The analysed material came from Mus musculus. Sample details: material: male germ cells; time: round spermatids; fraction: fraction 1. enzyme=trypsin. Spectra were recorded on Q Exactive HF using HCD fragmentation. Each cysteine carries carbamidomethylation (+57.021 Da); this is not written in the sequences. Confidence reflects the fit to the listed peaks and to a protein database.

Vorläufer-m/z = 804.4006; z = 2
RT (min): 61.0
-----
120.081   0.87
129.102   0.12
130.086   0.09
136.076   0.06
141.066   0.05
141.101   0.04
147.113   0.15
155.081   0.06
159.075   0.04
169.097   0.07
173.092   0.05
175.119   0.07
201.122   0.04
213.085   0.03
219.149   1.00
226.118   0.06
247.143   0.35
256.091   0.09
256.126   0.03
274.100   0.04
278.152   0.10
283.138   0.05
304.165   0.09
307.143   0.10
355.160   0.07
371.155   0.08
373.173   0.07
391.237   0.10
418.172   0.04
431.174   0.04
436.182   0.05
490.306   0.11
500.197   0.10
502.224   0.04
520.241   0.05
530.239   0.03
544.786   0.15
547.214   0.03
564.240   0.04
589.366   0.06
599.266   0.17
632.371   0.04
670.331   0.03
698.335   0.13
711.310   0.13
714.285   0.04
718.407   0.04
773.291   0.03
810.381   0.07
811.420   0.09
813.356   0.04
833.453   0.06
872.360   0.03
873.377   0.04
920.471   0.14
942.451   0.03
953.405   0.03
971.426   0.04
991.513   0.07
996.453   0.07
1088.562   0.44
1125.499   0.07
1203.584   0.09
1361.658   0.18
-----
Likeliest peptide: FVGTDPASDEVVLMK 99%
Mods: none
Chemical formula: C71H114N16O24S
Calculated mass: 1606.7913 Da
Intensity explained: 76%
Source protein: Golgi-specific brefeldin A-resistance guanine nucleotide exchange factor 1 (Gbf1, Q6DFZ1)
Precursor neutral mass: 1606.787 Da
Order not fixed by the main ion series: F1-V2
Matched peaks: 120.081 immonium F | 129.102 y1-H2O | 130.086 y1-NH3 | 141.066 int. GT-H2O | 141.101 int. PA-CO | 147.113 y1 | 159.075 int. GT | 169.097 int. PA | 213.085 int. DP | 219.149 a2 | 247.143 b2 | 256.091 int. GTD-H2O | 256.126 int. PAS | 274.100 int. GTD | 278.152 y2 | 304.165 b3 | 371.155 int. GTDP | 373.173 int. VGTD | 391.237 y3 | 431.174 int. SDEV | 490.306 y4 | 500.197 int. PASDE | 502.224 b5-H2O | 520.241 b5 | 544.786 y10^2 | 589.366 y5 | 599.266 int. PASDEV | 718.407 y6 | 833.453 y7 | 920.471 y8 | 991.513 y9 | 1088.562 y10 | 1203.584 y11 | 1361.658 y13